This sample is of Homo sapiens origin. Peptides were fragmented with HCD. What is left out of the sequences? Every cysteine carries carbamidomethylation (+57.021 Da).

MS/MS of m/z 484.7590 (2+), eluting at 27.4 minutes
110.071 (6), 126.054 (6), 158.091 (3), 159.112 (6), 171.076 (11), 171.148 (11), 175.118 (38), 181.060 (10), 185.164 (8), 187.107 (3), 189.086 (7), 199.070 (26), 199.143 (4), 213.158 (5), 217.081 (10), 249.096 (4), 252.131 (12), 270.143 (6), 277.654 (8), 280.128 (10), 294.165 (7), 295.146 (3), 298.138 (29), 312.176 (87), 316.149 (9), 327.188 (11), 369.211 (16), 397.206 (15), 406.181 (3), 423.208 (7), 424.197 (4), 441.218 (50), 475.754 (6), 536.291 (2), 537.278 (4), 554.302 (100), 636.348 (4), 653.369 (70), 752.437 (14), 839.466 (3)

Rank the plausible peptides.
{"ESVVLEHR": 0.99}

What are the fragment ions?
imm H 110.071, y1-NH3 158.091, internal-SV-CO 159.112, internal-VV-CO 171.148, y1 175.118, internal-VL-CO 185.164, internal-SV 187.107, a2 189.086, b2-H2O 199.070, internal-VV 199.143, internal-VL 213.158, b2 217.081, y4²⁺ 277.654, y2-H2O 294.165, y2-NH3 295.146, b3-H2O 298.138, y2 312.176, b3 316.149, y5²⁺ 327.188, b4-H2O 397.206, y3-H2O 423.208, y3 441.218, parent-H2O²⁺ 475.754, y4-H2O 536.291, y4-NH3 537.278, y4 554.302, y5-NH3 636.348, y5 653.369, y6 752.437, y7 839.466

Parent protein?
Chitinase domain-containing protein 1 (CHID1, Q9BWS9), residues 58 to 65.

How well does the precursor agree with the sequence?
The expected m/z is 484.7616, making the error -5.4 ppm.

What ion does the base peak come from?
The m/z 554.302 peak is y4, meaning the last 4 residues (LEHR), charge 1+.